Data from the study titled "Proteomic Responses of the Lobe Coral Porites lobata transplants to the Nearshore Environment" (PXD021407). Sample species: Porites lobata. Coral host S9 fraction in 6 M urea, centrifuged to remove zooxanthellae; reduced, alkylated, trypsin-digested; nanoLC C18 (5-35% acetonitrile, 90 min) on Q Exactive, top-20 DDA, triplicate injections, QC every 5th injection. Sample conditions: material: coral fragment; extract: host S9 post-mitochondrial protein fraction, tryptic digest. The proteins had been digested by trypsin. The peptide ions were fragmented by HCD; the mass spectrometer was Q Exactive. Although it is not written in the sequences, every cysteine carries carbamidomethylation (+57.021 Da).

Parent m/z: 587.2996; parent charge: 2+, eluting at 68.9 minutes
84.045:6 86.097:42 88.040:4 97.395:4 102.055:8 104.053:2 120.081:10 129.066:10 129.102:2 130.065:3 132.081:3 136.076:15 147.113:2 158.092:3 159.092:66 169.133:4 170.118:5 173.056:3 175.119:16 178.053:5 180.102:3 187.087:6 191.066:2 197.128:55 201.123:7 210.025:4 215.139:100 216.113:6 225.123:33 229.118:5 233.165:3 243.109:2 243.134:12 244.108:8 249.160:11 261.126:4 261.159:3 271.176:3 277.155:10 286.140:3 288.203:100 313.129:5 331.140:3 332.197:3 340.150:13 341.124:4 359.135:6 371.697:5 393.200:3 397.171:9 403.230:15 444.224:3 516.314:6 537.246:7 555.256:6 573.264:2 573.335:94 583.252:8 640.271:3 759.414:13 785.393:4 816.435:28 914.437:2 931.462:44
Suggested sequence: E[Methyl]VDGWGLDLR, probability 0.90
Modifications: methylation on E1
Elemental formula: C52H80N14O17
Calculated monoisotopic mass: 1172.5826 Da
Precursor mass error: +1.8 ppm
Share of listed intensity explained: 75%
Bond coverage: 8 of 9
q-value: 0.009
Protein: Sulfatase N-terminal domain-containing protein (PLOB_00043417, A0ABN8PGX6)
Position in protein: 128-137
Organism: Porites lobata
Precursor neutral mass: 1172.585 Da
Ion assignments: Imm-L/I (86.097), Imm-D (88.040), y1-NH3 (158.092), Imm-W (159.092), int DG (173.056), y1 (175.119), int LD-CO (201.123), a2 (215.139), int GW-CO (216.113), b2-H2O (225.123), int LD (229.118), b2 (243.134), int GW (244.108), y2-NH3 (271.176), int GLD (286.140), y2 (288.203), b3-H2O (340.150), int DGW (359.135), y6-NH3^2+ (371.697), b4-H2O (397.171), y3 (403.230), y4 (516.314), y5 (573.335), b5-H2O (583.252), b6-H2O (640.271), y6 (759.414), y7 (816.435), y8-NH3 (914.437), y8 (931.462)